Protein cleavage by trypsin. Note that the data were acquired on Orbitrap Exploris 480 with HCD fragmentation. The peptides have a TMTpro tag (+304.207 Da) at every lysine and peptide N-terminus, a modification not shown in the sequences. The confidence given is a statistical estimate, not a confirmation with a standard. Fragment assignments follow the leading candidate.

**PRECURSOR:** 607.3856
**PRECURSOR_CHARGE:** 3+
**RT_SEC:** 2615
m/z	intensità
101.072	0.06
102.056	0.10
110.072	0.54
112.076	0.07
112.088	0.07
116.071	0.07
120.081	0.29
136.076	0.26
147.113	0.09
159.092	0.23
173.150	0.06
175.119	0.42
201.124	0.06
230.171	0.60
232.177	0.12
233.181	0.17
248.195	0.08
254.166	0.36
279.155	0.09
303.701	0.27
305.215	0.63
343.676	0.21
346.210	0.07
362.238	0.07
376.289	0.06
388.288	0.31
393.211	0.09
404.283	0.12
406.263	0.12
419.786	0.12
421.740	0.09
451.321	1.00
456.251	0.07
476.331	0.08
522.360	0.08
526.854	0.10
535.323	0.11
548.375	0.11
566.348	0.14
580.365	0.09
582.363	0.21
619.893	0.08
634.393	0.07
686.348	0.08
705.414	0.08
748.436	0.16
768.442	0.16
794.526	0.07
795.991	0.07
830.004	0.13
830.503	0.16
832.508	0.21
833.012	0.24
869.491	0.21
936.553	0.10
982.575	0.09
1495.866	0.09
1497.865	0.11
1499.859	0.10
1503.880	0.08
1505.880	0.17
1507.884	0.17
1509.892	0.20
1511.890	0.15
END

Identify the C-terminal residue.
Lysine, K.

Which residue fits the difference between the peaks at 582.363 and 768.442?
The difference is 186.079, which corresponds to tryptophan (W), residue mass 186.079.

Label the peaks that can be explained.
y1 +K	451.321
y2 +M	582.363
y3 +W	768.442
y4 +T	869.491
y5 +I	982.575
b1 +T	406.263
b2(2+) +K	419.786
b3(2+) +I	476.331
b4(2+) +T	526.854
b5(2+) +W	619.893
immonium W	159.092
tag ion	305.215

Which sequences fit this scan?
{"TKITWMK": "99%"}

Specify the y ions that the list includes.
y1, y2, y3, y4 and y5.